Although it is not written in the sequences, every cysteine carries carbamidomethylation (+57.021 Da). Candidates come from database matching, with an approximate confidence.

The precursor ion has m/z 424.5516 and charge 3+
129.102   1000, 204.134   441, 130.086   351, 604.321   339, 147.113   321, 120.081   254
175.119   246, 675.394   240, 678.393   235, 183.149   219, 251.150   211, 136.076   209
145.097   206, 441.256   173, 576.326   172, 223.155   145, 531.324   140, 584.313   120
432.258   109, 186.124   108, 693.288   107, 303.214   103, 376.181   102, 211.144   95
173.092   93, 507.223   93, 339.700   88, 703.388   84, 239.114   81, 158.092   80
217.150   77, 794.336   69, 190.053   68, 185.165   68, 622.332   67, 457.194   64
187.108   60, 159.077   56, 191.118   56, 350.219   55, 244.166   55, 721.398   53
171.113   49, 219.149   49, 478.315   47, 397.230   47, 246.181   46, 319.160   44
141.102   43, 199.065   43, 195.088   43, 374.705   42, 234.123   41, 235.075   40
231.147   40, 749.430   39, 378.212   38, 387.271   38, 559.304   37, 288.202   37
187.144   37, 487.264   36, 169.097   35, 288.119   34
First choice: KVLHTGEMGDGK (99%)
PTMs: none
Calculated monoisotopic mass: 1270.6340 Da
Mass error: -0.8 ppm
Intensity explained: 39%
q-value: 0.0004
Measured neutral mass: 1270.633 Da
Peak assignments:
129.102   1000 = y1-H2O, 204.134   441 = y2, 130.086   351 = y1-NH3, 604.321   339 = unknown, 147.113   321 = y1, 120.081   254 = unknown
175.119   246 = unknown, 675.394   240 = unknown, 678.393   235 = unknown, 183.149   219 = unknown, 251.150   211 = unknown, 136.076   209 = unknown
145.097   206 = unknown, 441.256   173 = unknown, 576.326   172 = unknown, 223.155   145 = unknown, 531.324   140 = unknown, 584.313   120 = unknown
432.258   109 = unknown, 186.124   108 = y2-H2O, 693.288   107 = y7, 303.214   103 = unknown, 376.181   102 = y4, 211.144   95 = b2-NH3
173.092   93 = unknown, 507.223   93 = y5, 339.700   88 = unknown, 703.388   84 = unknown, 239.114   81 = unknown, 158.092   80 = unknown
217.150   77 = unknown, 794.336   69 = y8, 190.053   68 = unknown, 185.165   68 = unknown, 622.332   67 = unknown, 457.194   64 = y9-H2O 2+
187.108   60 = y2-NH3, 159.077   56 = unknown, 191.118   56 = unknown, 350.219   55 = int VLH, 244.166   55 = unknown, 721.398   53 = unknown
171.113   49 = unknown, 219.149   49 = unknown, 478.315   47 = b4, 397.230   47 = unknown, 246.181   46 = unknown, 319.160   44 = y3
141.102   43 = unknown, 199.065   43 = unknown, 195.088   43 = unknown, 374.705   42 = b7-NH3 2+, 234.123   41 = unknown, 235.075   40 = unknown
231.147   40 = b4-NH3 2+, 749.430   39 = unknown, 378.212   38 = unknown, 387.271   38 = unknown, 559.304   37 = unknown, 288.202   37 = unknown
187.144   37 = unknown, 487.264   36 = unknown, 169.097   35 = unknown, 288.119   34 = int TGE

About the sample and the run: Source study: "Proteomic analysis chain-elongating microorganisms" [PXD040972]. Conditions of this sample: organism: Clostridium kluyveri-dominated enrichment culture; material: cell pellet; medium: mineral medium. For digestion, trypsin was used. Peptides were fragmented with HCD and the spectra were recorded on Q Exactive.